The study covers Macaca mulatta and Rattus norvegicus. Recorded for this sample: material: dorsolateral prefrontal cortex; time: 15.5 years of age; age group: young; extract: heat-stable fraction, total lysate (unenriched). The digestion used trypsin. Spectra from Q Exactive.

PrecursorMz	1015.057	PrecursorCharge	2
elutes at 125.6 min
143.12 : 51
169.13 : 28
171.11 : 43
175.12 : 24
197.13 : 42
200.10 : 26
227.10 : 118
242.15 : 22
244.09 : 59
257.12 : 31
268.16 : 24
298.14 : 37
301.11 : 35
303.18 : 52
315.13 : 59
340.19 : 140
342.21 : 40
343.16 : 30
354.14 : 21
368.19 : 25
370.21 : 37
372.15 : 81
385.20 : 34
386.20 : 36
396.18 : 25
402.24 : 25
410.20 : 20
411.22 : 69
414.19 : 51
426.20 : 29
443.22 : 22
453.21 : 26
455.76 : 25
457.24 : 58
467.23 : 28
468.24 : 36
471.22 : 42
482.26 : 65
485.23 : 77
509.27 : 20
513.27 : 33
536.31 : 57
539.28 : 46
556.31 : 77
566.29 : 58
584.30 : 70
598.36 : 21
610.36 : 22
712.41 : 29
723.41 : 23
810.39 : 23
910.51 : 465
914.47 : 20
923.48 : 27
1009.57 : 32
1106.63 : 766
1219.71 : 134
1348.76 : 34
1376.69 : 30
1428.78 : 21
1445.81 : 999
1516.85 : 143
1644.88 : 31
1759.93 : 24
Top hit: GIVN(+0.98)GAAPELPVPTGGPVVGAR
Chance of being right: 0.99
Theoretical neutral mass: 2028.1004 Da
Share of listed intensity explained: 81%
Cleavages seen: 15 of 21
Protein's organism: Macaca mulatta
Measured neutral mass: 2028.099 Da
Stretches of unproven order: G1-I2, G5-A6, P13-T14, P17-V18, G20-A21
Ion assignments:
| m/z | ion |
|---|---|
| 175.12 | y1 +R |
| 303.18 | y3 +GA |
| 402.24 | y4 +V |
| 598.36 | y6 +PV |
| 712.41 | y8 +GG |
| 910.51 | y10 +PT |
| 1009.57 | y11 +V |
| 1106.63 | y12 +P |
| 1219.71 | y13 +L |
| 610.36 | y13++ |
| 1348.76 | y14 +E |
| 1445.81 | y15 +P |
| 723.41 | y15++ |
| 1516.85 | y16 +A |
| 1644.88 | y18 +GA |
| 1759.93 | y19 +N(+0.98) |
| 171.11 | b2 +GI |
| 385.20 | b4 +VN(+0.98) |
| 513.27 | b6 +GA |
| 584.30 | b7 +A |
| 810.39 | b9 +PE |
| 923.48 | b10 +L |
| 1428.78 | y15-NH3 |
| 566.29 | b7-H2O |
| 143.12 | a2 |
| 556.31 | a7 |
| 169.13 | internal PV-CO |
| 197.13 | internal PV |
| 200.10 | internal GAA |
| 227.10 | internal PE |
| 244.09 | internal N(+0.98)GA |
| 298.14 | internal APE |
| 315.13 | internal N(+0.98)GAA |
| 340.19 | internal PEL |
| 343.16 | internal VN(+0.98)GA |
| 410.20 | internal PTGGP |
| 411.22 | internal APEL |
| 509.27 | internal PVPTGG |
| 536.31 | internal PELPV |